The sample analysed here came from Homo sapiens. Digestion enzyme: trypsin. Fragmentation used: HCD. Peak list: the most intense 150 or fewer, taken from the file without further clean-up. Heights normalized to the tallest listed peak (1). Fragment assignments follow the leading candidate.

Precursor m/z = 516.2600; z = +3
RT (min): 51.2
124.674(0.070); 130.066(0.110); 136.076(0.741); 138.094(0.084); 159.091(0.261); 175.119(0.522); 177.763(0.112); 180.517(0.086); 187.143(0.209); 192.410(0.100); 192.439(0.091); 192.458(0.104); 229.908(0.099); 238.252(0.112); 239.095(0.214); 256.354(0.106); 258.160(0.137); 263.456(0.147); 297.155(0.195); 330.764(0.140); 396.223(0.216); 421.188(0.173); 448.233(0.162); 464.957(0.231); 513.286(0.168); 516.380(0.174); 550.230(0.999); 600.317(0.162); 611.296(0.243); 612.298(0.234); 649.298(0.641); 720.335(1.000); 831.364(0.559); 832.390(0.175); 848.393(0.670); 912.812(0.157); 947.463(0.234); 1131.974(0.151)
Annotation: 159.091 is immonium W | 175.119 is y1 | 297.155 is b4-H2O | 396.223 is b5-H2O | 421.188 is y3 | 513.286 is internal VWVQ | 550.230 is y4 | 600.317 is b6 | 649.298 is y5 | 720.335 is y6 | 831.364 is y7-NH3 | 848.393 is y7 | 947.463 is y8
Putative peptide: AGVSVWVQAVEMDR (confident, 99%)
Monoisotopic mass: 1545.7610 Da; Matched intensity: 58%; Backbone bonds with an ion: 7 of 13; Order not fixed by the main ion series: A1-W6, M12-D13